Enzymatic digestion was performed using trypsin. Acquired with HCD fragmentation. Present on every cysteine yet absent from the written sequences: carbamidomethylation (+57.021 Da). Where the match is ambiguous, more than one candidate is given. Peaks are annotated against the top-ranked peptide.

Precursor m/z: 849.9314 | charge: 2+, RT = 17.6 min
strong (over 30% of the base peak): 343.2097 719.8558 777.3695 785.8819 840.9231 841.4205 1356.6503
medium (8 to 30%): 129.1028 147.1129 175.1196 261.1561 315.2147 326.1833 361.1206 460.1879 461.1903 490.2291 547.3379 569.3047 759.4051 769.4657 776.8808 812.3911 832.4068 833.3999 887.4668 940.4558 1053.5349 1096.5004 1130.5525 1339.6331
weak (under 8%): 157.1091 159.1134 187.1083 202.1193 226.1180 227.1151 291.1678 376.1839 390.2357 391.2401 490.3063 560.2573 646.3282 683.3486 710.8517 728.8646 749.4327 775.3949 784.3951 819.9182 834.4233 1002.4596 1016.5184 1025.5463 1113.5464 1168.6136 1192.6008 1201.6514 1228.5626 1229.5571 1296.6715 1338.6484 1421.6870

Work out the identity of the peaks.
129.1028 is y1-H2O+; 147.1129 is y1+; 159.1134 is a2+; 187.1083 is b2+; 261.1561 is y2+; 315.2147 is a3+; 326.1833 is b3-NH3+; 343.2097 is b3+; 376.1839 is y3+; 490.2291 is y4+; 569.3047 is b5+; 646.3282 is y5+; 683.3486 is b6+; 710.8517 is b12-H2O++; 719.8558 is b12++; 759.4051 is y6+; 776.8808 is b13++; 784.3951 is a7+; 812.3911 is b7+; 840.9231 is p-H2O++; 841.4205 is p-NH3++; 887.4668 is y7+; 940.4558 is b8+; 1016.5184 is y8+; 1025.5463 is a9+; 1053.5349 is b9+; 1130.5525 is y9+; 1192.6008 is b10-NH3+; 1338.6484 is y11-H2O+; 1339.6331 is y11-NH3+; 1356.6503 is y11+; 1421.6870 is b12-NH3+

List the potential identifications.
VSRPENEQLRNDNK - 99%

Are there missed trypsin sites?
Missed cleavage count: 1; located after R10.

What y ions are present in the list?
y1, y2, y3, y4, y5, y6, y7, y8, y9 and y11.

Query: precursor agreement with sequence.
The error is +2.2 ppm, given a calculated m/z of 849.9295.